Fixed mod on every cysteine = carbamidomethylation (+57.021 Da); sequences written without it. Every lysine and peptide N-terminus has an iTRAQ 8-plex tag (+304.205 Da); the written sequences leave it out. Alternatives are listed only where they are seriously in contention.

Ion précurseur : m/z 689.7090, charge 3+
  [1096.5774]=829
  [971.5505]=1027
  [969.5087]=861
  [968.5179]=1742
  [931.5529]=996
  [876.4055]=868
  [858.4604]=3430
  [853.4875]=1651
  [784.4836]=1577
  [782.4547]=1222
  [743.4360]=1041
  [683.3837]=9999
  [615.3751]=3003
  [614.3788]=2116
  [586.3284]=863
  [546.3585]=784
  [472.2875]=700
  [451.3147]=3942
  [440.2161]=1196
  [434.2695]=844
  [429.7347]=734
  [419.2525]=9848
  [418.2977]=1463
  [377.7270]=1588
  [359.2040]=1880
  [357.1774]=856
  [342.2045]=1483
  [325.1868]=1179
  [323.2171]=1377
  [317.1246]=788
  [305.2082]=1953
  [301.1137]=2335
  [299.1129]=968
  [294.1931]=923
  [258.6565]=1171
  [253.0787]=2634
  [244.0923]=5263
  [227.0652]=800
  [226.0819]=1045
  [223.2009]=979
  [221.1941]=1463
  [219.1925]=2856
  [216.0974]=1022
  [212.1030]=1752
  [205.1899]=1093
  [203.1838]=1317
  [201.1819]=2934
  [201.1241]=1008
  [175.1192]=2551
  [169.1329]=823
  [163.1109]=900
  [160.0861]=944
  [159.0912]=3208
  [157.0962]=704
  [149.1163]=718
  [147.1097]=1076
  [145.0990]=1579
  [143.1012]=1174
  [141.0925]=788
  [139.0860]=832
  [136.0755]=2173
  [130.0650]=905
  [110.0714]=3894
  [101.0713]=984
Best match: NPVQDLQDAVPNLPSR
Estimated probability: 0.99
Elemental formula: C82[13C]7H147N26[15N]O29
Precursor error: -0.6 ppm
Intensity explained: 38%
Bonds covered: 13 of 15
Protein: Glycosyltransferase family 92 protein (C7M84_004258, A0A423TKW5)
Location: 85-100
Protein's organism: Penaeus vannamei
Residues the ladder does not order: P2-V3, P14-S15
Fragment ions:
101.0713 → Imm-Q
175.1192 → y1
325.1868 → internal PVQ
357.1774 → internal QDL
359.2040 → y3
419.2525 → b1
440.2161 → internal PVQD
472.2875 → y4
586.3284 → y5
615.3751 → b3
683.3837 → y6
743.4360 → b4
782.4547 → y7
853.4875 → y8
858.4604 → b5
968.5179 → y9
971.5505 → b6
1096.5774 → y10

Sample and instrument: The sample is from Penaeus vannamei. Sample conditions: material: hepatopancreas; treatment: white spot syndrome virus infection; time: 12 h post infection. Protease for the digest: trypsin. The instrument was Q Exactive HF.